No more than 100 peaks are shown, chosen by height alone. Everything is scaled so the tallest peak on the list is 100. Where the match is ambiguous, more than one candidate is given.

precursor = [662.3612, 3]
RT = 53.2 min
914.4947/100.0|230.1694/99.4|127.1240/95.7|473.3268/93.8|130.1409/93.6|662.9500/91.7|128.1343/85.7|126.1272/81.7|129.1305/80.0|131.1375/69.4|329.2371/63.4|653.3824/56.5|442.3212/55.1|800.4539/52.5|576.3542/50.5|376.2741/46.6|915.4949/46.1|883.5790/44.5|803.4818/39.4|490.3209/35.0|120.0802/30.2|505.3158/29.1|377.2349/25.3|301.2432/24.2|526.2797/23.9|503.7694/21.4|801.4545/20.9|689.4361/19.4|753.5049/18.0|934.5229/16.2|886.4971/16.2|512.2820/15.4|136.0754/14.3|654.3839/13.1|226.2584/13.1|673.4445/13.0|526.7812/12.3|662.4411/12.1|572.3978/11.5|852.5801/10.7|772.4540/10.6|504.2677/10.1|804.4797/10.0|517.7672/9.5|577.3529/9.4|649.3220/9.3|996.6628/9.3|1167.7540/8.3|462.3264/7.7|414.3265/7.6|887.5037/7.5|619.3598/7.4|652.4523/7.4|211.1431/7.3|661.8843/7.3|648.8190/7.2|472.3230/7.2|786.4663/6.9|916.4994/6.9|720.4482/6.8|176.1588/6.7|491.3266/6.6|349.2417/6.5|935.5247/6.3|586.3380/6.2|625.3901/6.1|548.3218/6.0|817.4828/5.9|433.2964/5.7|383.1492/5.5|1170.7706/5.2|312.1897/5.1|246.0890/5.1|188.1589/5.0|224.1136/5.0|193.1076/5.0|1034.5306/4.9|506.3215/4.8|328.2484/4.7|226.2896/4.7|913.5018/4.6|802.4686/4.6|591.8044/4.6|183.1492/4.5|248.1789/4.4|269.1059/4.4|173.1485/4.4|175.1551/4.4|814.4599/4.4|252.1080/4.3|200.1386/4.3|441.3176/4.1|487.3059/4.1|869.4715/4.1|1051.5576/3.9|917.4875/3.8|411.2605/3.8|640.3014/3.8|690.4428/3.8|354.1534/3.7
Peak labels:
| m/z | ion |
|---|---|
| 376.2741 | y1 +K(tmt) |
| 505.3158 | y2 +E |
| 576.3542 | y3 +A |
| 689.4361 | y4 +L |
| 803.4818 | y5 +N |
| 934.5229 | y6 +M |
| 377.2349 | b1 +(tmt)-F |
| 490.3209 | b2 +I |
| 653.3824 | b3 +Y |
| 800.4539 | b4 +F |
| 914.4947 | b5 +N |
| 1051.5576 | b6 +H |
| 526.2797 | b6++ |
| 591.8044 | b7++ +M |
| 648.8190 | b8++ +N |
| 487.3059 | y2-H2O |
| 917.4875 | y6-NH3 |
| 1034.5306 | b6-NH3 |
| 517.7672 | b6-NH3++ |
| 640.3014 | b8-NH3++ |
| 349.2417 | a1 |
| 462.3264 | a2 |
| 625.3901 | a3 |
| 772.4540 | a4 |
| 886.4971 | a5 |
| 224.1136 | int NH-CO |
| 246.0890 | int MN |
| 252.1080 | int NH |
| 269.1059 | int HM |
| 383.1492 | int NHM |
| 120.0802 | imm F |
| 136.0754 | imm Y |
| 230.1694 | tag ion |
| 126.1272 | reporter |
| 127.1240 | reporter |
| 128.1343 | reporter |
| 129.1305 | reporter |
| 130.1409 | reporter |
| 131.1375 | reporter |
| 491.3266 | b2 isotope |
| 506.3215 | y2 isotope |
| 526.7812 | b6++ isotope |
| 577.3529 | y3 isotope |
| 649.3220 | b8++ isotope |
| 654.3839 | b3 isotope |
| 690.4428 | y4 isotope |
| 801.4545 | b4 isotope |
| 804.4797 | y5 isotope |
| 887.5037 | a5 isotope |
| 915.4949 | b5 isotope |
| 916.4994 | b5 2nd isotope |
| 935.5247 | y6 isotope |
Candidate peptides:
1. (tmt)-FIYFNHMNLAEK(tmt) (99%)
Modifications: a TMT 6/10/11-plex tag on the N-terminus and a TMT 6/10/11-plex tag on K12; Formula: C88[13C]8H143N19[15N]2O22S; Precursor error: -1.4 ppm; Cleavages seen: 11 of 11; Protein's organism: Homo sapiens; Measured neutral mass: 1984.062 Da

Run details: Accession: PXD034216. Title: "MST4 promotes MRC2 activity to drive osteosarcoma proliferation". Organism: Homo sapiens. Protein digestion was performed with trypsin. Instrument = Orbitrap Fusion; fragmentation = HCD.